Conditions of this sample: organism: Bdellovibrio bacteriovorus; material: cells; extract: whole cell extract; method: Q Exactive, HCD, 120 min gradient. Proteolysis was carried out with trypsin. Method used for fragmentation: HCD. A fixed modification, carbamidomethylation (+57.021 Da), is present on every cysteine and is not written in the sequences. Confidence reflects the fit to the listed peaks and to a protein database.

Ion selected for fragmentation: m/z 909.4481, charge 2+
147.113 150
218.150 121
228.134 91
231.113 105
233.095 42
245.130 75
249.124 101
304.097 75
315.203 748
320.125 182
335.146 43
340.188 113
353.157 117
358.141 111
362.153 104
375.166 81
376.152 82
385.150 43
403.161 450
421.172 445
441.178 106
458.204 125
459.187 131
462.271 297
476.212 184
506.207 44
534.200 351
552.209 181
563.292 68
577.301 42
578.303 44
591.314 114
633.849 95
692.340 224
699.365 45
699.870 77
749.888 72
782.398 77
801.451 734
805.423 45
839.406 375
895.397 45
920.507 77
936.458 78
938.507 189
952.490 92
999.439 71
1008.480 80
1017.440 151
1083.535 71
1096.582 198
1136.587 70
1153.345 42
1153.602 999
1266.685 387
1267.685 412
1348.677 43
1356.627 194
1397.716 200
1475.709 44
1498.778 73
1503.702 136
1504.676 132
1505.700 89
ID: GDFTMIGGTHPIEFPAK
Est. probability: 0.99
Competing matches: -
Mods: none
Elemental formula: C83H124N20O24S
Monoisotopic mass: 1816.8818 Da
Mass error: -0.1 ppm
Backbone bonds with an ion: 12 of 16
Source protein: YCE I like family protein (B9G79_09095, A0A1Z3N8E5)
Measured neutral mass: 1816.882 Da
Order taken from the database: G1-F3, G8-T9, P11-I12
Assigned peaks: 147.11 y1, 218.15 y2, 228.13 internal-IGG, 231.11 internal-FT-H2O, 233.10 internal-TM, 245.13 internal-MI, 249.12 internal-FT, 315.20 y3, 320.13 b3, 340.19 internal-PIE, 353.16 internal-GGTH, 403.16 b4-H2O, 421.17 b4, 462.27 y4, 534.20 b5-H2O, 552.21 b5, 577.30 y11++, 591.31 y5, 633.85 y12++, 699.37 y13++, 699.87 y13++ 13C, 749.89 y14++, 801.45 y7, 920.51 y8-H2O, 938.51 y8, 999.44 b10-H2O, 1017.44 b10, 1096.58 y10, 1136.59 y11-NH3, 1153.60 y11, 1266.69 y12, 1267.69 y12 13C, 1356.63 b13, 1397.72 y13, 1475.71 a14, 1498.78 y14, 1503.70 b14